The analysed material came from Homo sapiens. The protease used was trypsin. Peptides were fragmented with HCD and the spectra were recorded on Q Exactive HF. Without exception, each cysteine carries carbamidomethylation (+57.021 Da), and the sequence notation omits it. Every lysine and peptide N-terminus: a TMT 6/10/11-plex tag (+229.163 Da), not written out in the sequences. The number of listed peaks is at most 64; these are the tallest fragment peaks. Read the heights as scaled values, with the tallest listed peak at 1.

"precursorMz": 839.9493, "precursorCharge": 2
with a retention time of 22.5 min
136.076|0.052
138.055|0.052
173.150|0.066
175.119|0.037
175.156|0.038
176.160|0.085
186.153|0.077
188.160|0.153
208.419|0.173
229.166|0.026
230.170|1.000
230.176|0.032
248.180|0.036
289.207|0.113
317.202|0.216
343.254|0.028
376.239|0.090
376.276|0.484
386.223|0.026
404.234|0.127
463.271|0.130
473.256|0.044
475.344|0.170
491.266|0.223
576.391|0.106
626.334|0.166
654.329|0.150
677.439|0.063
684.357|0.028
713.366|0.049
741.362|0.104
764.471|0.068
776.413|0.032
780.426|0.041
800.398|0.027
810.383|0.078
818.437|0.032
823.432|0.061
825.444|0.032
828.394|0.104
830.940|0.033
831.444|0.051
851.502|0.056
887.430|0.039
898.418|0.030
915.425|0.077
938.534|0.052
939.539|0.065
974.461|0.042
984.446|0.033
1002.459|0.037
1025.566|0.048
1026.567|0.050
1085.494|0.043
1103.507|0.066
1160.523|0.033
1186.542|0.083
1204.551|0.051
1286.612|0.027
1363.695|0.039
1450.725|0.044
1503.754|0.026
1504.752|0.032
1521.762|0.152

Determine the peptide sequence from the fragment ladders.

Since the precursor at m/z 839.9493 has charge 2+, its neutral mass is 1677.884 Da.

Stepping through the y ions from the C-terminus, beginning from water plus a proton (19.018):
y1 376.276: +357.258 = K(+229.16)
y2 475.344: +99.068 = V
y3 576.391: +101.047 = T
y4 677.439: +101.048 = T
y5 764.471: +87.032 = S
y6 851.502: +87.031 = S
y7 938.534: +87.032 = S
y8 1025.566: +87.032 = S
The gap from the last y ion to the whole peptide (MH+) is 653.33, which corresponds to a gap, left open

From a start of one proton (1.007), the b ions read from the N-terminal end:
b1 317.202: +316.195 = S with the terminal +229.16
b2 404.234: +87.032 = S
b3 491.266: +87.032 = S
b4 654.329: +163.063 = Y
b5 741.362: +87.033 = S
b6 828.394: +87.032 = S
b7 915.425: +87.031 = S
b8 1002.459: +87.034 = S
b9 1103.507: +101.048 = T
b10 1204.551: +101.044 = T
Last b ion to whole peptide (MH+, less water): 456.33 = a gap that fits K(+229.16) + V (order open)

The peptide matched here is SSSYSSSSTTVK; its mass is calculated as 1677.883 Da.

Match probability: 0.99
Fragment ions: 136.076 = imm(Y); 230.170 = cleaved tag; 289.207 = a1; 317.202 = b1; 376.239 = a2; 376.276 = y1; 386.223 = b2-H2O; 404.234 = b2; 463.271 = a3; 473.256 = b3-H2O; 475.344 = y2; 491.266 = b3; 576.391 = y3; 626.334 = a4; 654.329 = b4; 677.439 = y4; 713.366 = a5; 741.362 = b5; 764.471 = y5; 800.398 = a6; 810.383 = b6-H2O; 828.394 = b6; 830.940 = prec-H2O 2+; 831.444 = prec-H2O 2+ isotope; 851.502 = y6; 887.430 = a7; 915.425 = b7; 938.534 = y7; 974.461 = a8; 984.446 = b8-H2O; 1002.459 = b8; 1025.566 = y8; 1026.567 = y8 isotope; 1085.494 = b9-H2O; 1103.507 = b9; 1186.542 = b10-H2O; 1204.551 = b10